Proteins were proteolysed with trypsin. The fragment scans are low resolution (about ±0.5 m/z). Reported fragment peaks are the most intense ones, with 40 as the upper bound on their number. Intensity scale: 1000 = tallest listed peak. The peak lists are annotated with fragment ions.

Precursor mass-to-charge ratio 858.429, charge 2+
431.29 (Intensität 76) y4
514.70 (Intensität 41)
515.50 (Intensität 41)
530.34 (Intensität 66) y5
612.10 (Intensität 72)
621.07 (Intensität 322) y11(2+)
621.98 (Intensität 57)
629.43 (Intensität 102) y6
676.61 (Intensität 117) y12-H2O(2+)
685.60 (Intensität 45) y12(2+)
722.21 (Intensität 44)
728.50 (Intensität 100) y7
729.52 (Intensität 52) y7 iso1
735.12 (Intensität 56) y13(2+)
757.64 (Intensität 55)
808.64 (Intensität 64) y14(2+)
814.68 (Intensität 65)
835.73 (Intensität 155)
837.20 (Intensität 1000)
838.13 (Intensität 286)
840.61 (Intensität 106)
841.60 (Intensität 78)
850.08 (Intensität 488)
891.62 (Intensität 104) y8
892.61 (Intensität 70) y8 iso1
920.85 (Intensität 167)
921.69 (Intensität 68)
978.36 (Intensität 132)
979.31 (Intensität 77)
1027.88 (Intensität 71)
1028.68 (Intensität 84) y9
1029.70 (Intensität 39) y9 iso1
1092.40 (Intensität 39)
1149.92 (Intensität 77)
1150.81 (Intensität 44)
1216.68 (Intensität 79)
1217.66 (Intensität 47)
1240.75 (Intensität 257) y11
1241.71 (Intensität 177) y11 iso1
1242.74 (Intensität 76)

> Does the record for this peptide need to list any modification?
Yes, it bears carbamylation on the N-terminus.

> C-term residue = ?
R = arginine.

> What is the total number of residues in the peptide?
15 amino acid residues.

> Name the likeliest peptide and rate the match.
(carb)-GFVEPDHYVVVGAQR
Est. probability: 0.85
Also possible: anything else 0.15

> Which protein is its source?
Transferrin receptor protein 1 (TFRC, P02786, Homo sapiens), residues 395 to 409.

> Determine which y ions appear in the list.
y4, y5, y6, y7, y8, y9, y11, y12, y13 and y14.

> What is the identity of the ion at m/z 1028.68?
At m/z 1028.68 the ion is y9, which denotes the last 9 residues (HYVVVGAQR), charge 1+.